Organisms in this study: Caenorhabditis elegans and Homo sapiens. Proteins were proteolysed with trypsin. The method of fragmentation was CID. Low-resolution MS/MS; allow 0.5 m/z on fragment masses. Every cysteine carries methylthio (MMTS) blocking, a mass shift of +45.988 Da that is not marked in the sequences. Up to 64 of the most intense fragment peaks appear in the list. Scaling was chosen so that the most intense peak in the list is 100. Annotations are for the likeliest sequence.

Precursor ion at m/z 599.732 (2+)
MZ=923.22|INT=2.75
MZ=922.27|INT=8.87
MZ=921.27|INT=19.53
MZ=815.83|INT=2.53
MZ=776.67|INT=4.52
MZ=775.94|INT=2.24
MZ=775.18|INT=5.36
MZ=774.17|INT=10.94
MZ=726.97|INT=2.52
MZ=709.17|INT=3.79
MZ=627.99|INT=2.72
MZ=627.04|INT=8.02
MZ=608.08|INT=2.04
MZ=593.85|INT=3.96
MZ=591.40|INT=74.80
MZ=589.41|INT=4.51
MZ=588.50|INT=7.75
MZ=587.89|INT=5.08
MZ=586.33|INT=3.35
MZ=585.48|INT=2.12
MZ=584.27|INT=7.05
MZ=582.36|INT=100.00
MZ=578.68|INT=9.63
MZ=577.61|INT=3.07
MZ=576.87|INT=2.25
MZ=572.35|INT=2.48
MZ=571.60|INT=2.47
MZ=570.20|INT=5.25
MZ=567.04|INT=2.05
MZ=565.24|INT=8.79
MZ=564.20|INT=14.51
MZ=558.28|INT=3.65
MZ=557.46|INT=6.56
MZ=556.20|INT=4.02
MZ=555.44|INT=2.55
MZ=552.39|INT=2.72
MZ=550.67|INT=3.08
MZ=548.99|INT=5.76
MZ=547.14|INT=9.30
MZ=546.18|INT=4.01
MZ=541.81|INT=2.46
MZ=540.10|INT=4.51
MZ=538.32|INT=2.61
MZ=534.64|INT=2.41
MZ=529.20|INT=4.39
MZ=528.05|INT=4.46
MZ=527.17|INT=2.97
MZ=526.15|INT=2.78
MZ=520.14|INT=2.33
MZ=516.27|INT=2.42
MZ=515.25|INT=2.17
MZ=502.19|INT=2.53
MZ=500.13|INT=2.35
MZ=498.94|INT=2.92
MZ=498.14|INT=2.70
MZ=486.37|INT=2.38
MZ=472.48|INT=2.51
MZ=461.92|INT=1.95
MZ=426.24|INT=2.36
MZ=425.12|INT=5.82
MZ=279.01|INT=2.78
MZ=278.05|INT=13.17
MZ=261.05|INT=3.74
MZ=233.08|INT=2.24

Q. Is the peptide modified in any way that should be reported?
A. No modifications to list.

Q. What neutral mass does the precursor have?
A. The calculation (m/z − 1.00728) × 2 returns 1197.449 Da.

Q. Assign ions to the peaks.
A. y4 = 498.14, y5 = 627.04, y6 = 774.17, y7 = 921.27, b2 = 278.05, b3 = 425.12, b2-NH3 = 261.05, y5 isotope = 627.99, y6 isotope = 775.18, y7 isotope = 922.27

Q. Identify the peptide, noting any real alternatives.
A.
1. YNFFEDCSK (0.98)